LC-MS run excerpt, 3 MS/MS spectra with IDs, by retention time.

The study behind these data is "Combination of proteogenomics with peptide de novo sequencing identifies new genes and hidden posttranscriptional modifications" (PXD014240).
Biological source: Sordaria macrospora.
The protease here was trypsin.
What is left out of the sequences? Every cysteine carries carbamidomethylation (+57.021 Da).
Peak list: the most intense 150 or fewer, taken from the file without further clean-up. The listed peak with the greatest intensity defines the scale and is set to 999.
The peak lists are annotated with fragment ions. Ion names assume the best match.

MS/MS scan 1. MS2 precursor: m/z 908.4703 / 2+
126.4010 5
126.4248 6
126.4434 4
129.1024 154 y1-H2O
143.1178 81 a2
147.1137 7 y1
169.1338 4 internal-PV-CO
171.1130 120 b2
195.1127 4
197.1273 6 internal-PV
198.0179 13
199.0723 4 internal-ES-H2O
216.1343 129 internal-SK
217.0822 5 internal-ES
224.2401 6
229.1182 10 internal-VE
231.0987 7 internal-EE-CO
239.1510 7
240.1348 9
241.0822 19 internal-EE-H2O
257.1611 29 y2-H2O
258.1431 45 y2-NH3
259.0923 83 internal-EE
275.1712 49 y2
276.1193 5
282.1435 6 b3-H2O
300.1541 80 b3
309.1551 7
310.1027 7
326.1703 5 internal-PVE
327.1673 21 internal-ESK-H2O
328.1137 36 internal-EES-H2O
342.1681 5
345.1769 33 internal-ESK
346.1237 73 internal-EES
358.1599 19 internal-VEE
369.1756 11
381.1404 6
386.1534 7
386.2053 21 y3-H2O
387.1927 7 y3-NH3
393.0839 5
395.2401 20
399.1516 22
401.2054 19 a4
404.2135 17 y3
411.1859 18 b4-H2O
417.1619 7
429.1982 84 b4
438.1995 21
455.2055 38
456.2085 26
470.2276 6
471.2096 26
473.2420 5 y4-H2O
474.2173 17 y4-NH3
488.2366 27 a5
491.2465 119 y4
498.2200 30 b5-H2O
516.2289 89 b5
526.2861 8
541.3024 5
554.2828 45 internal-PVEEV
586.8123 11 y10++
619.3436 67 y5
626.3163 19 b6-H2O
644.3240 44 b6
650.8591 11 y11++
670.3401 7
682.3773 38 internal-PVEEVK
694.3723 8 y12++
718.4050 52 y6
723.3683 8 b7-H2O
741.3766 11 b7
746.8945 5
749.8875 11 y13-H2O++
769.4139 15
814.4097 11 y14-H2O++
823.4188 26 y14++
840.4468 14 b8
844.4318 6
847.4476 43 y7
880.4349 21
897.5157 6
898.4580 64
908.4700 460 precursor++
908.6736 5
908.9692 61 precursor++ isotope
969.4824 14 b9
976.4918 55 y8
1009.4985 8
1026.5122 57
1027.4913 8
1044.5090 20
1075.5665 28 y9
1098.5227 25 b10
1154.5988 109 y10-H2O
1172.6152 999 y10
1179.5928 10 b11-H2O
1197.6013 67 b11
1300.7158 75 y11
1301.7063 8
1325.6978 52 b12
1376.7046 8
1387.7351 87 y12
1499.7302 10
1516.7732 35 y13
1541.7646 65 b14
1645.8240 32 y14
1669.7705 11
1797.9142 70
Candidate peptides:
* AVEESKPVEEVKSEQK - very strong, 99%
Mods: none | Intensity explained: 87% | Species: Sordaria macrospora | Residues the ladder does not order: A1-V2

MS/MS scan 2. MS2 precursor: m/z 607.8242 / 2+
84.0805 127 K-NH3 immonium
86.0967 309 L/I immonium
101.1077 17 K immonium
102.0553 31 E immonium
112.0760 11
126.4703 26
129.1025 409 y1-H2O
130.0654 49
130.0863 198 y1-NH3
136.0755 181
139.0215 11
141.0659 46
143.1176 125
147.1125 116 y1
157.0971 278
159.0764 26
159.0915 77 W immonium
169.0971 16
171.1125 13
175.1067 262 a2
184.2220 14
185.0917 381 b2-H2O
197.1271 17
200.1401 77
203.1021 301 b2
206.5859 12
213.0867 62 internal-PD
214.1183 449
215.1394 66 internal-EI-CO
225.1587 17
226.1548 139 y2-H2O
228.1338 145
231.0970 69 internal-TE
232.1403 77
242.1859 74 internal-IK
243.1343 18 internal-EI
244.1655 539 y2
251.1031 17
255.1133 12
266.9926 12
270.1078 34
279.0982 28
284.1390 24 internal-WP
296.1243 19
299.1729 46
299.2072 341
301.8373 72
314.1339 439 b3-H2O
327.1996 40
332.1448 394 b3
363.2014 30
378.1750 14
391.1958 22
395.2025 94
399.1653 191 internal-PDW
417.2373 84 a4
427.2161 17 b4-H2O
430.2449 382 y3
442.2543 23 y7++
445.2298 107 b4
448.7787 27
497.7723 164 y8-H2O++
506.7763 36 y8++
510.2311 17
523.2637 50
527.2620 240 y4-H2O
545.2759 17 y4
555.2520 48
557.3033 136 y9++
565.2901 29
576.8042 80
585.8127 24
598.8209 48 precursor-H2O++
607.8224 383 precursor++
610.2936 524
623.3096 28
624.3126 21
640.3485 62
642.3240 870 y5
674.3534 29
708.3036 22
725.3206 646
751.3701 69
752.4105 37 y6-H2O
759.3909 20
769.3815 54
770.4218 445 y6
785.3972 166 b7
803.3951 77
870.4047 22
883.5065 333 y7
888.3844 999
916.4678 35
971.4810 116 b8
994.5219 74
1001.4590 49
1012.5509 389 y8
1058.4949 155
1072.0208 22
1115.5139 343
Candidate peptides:
* TTEIKPDWPK - very strong, 99%
Mods: none | Intensity explained: 58% | Species: Sordaria macrospora | Residues the ladder does not order: none

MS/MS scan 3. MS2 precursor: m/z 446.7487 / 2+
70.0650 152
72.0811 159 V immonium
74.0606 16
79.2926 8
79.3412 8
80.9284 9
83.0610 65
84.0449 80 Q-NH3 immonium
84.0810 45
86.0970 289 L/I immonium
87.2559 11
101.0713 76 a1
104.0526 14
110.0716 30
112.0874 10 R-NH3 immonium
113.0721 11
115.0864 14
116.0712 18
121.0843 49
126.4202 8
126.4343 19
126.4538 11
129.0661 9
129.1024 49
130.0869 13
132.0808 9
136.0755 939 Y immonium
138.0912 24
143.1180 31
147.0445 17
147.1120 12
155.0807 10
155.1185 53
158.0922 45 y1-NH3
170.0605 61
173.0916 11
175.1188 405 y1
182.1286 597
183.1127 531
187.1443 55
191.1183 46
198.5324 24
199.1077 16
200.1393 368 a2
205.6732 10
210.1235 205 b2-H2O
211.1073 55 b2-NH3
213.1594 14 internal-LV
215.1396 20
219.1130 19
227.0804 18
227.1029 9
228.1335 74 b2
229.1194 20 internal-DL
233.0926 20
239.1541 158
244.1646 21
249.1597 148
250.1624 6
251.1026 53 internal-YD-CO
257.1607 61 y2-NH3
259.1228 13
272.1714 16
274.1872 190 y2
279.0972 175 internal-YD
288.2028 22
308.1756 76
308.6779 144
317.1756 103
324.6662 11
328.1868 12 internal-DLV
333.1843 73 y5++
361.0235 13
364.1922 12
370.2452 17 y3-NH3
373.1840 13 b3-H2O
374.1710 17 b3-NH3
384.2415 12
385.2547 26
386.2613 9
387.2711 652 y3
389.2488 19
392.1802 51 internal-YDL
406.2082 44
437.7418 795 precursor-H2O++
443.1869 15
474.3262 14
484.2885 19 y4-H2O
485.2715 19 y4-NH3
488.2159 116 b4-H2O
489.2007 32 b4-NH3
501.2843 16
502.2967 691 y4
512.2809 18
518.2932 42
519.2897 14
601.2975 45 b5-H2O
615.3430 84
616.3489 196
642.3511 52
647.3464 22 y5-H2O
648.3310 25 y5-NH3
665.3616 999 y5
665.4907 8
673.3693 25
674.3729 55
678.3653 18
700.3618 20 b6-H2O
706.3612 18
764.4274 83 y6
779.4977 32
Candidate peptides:
* QVYDLVR - very strong, 99%
Mods: none | Intensity explained: 66% | Species: Sordaria macrospora | Residues the ladder does not order: none